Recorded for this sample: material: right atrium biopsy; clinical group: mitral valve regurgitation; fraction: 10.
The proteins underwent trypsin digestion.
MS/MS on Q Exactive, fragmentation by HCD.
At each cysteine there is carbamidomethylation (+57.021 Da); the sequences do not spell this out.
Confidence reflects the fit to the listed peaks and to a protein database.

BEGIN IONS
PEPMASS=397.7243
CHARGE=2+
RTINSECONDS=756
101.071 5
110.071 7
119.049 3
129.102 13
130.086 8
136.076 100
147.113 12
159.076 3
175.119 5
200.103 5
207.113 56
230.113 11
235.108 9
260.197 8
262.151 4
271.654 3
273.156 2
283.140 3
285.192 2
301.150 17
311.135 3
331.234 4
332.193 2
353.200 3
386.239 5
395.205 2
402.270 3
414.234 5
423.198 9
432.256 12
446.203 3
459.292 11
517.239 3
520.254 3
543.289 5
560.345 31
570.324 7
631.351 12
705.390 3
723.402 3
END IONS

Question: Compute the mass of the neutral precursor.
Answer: 793.434 Da, from (m/z − 1.00728) × 2.

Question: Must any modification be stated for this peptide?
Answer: Modifications to report: none.

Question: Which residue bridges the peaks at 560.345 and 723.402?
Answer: The difference is 163.057, which corresponds to tyrosine (Y), residue mass 163.063.

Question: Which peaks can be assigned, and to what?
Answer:
y1: 147.113
y2: 260.197
y3: 331.234
y4: 402.270
y5: 459.292
y6: 560.345
y7: 723.402
b2: 235.108
y1-H2O: 129.102
y1-NH3: 130.086
y7-H2O: 705.390
y7-H2O++: 353.200
b5-H2O: 446.203
b6-H2O: 517.239
a2: 207.113
internal-TG: 159.076
internal-GAA: 200.103
internal-TGA: 230.113
internal-TGAA: 301.150
Y immonium: 136.076

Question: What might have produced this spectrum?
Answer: AYTGAAIK
Chance of being right: 0.99